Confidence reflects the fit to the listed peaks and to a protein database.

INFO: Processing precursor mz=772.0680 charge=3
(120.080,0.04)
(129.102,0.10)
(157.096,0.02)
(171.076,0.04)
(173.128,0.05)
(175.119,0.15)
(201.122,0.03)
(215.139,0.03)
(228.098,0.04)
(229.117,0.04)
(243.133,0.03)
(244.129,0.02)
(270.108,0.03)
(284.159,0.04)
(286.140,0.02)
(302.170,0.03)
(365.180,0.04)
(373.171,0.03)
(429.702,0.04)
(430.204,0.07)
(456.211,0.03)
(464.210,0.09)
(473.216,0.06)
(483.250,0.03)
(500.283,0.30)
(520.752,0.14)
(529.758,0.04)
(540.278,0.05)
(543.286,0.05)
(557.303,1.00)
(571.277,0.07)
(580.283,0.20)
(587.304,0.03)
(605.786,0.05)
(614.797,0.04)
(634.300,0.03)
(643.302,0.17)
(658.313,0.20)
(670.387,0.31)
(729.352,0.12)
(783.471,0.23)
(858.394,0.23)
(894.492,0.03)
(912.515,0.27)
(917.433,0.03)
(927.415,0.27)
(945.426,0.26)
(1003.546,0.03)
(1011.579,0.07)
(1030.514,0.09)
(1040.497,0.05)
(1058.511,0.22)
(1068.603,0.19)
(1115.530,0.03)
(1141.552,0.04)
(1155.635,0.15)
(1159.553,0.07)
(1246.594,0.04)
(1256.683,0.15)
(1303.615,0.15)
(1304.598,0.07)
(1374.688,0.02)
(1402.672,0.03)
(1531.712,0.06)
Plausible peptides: {"RASDIDAESITSGVELLGPLDR": 0.99}
Elemental formula: C97H164N28O37 | Calculated mass: 2313.1812 Da | Explained intensity: 93%
Annotation:
int. GV-CO	129.102
int. GV	157.096
int. SI-CO	173.128
y1	175.119
int. SI	201.122
int. IT	215.139
int. DI	229.117
int. EL	243.133
int. SGV	244.129
int. SIT-H2O	284.159
int. GVE	286.140
int. SIT	302.170
b7²⁺	365.180
int. SGVE	373.171
b8²⁺	429.702
b4	430.204
b9-H2O²⁺	464.210
b9²⁺	473.216
y4-NH3	483.250
y4	500.283
b10-H2O²⁺	520.752
b10²⁺	529.758
y5-NH3	540.278
b5	543.286
y5	557.303
b11-H2O²⁺	571.277
b11²⁺	580.283
b12-H2O²⁺	614.797
b13-H2O²⁺	643.302
b6	658.313
y6	670.387
b7	729.352
y7	783.471
b8	858.394
y8	912.515
a9	917.433
b9-H2O	927.415
b9	945.426
y9	1011.579
a10	1030.514
b10-H2O	1040.497
b10	1058.511
y10	1068.603
b11-H2O	1141.552
y11	1155.635
b11	1159.553
b12	1246.594
y12	1256.683
b13	1303.615
a14	1374.688
b14	1402.672
b15	1531.712

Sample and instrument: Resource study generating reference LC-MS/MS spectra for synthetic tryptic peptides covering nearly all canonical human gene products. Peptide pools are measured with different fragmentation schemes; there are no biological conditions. The sample: run type: standard. Precursors were fragmented using HCD. The peptides are synthetic standards.